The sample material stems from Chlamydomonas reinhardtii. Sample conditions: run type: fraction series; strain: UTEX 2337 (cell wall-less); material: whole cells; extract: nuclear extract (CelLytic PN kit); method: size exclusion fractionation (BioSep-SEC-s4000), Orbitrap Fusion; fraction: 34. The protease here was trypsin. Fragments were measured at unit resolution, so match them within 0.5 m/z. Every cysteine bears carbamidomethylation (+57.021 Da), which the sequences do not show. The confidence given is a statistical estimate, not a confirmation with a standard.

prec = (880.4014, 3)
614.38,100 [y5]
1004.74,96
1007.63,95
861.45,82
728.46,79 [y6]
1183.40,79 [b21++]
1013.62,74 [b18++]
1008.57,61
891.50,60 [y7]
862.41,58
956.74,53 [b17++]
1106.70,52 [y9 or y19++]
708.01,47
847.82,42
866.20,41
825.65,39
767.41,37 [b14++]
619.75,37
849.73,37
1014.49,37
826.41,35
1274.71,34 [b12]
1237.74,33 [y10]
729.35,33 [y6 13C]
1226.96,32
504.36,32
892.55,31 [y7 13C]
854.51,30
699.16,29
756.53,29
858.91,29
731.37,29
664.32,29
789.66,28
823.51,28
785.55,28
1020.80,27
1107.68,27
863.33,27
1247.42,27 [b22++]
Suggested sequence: ADLKDNDGCTALQMSQYNPEIQK
Certainty: high
Alternatives: -
Modified residues: only the fixed ones | Precursor mass error: -6.8 ppm | Intensity explained: 38% | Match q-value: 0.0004 | Taxon: Chlamydomonas reinhardtii | Measured neutral mass: 2638.182 Da | Order not fixed by the main ion series: A1-L12, S15-Q16, P19-I21